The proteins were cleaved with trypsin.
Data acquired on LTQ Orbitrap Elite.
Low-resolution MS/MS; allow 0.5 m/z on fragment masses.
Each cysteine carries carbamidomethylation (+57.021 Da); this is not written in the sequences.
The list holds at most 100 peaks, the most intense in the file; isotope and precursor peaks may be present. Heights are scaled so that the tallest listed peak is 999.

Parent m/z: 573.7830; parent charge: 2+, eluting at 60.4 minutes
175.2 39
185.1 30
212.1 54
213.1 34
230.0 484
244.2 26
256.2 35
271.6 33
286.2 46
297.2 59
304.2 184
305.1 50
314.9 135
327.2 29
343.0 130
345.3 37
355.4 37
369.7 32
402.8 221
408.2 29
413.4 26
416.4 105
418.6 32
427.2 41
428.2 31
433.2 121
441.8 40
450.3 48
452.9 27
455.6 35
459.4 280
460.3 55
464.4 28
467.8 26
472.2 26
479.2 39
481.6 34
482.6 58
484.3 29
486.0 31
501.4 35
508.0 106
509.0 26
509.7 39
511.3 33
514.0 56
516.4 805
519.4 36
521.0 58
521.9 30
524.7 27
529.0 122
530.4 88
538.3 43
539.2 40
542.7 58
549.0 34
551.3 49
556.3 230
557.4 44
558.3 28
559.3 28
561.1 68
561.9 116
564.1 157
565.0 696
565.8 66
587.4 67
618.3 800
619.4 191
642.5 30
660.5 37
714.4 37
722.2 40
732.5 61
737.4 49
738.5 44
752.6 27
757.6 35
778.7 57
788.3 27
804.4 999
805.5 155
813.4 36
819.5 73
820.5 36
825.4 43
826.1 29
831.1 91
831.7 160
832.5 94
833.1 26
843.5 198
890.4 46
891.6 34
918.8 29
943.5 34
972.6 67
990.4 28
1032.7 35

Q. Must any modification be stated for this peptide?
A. No modifications to list.

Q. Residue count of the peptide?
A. A total of 9 residues.

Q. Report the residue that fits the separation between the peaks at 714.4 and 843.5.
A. Measured gap 129.1 versus residue mass 129.0: a match to glutamate (E).

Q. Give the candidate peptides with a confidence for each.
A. DNIWGKEER
Probability correct: 0.99
Alternatives: none

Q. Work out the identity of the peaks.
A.
- y1, 175.2
- b2-H2O, 212.1
- b2, 230.0
- y2, 304.2
- y6^2+, 402.8
- y3, 433.2
- y7^2+, 459.4
- y8^2+, 516.4
- p-H2O^2+, 565.0
- y5, 618.3
- y5 iso1, 619.4
- b6, 714.4
- y6, 804.4
- y6 iso1, 805.5
- b7-H2O, 825.4
- b7, 843.5

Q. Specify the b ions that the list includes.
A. b2, b6 and b7.

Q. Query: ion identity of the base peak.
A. The ion y6 accounts for m/z 804.4: the last 6 residues (WGKEER), charge 1+.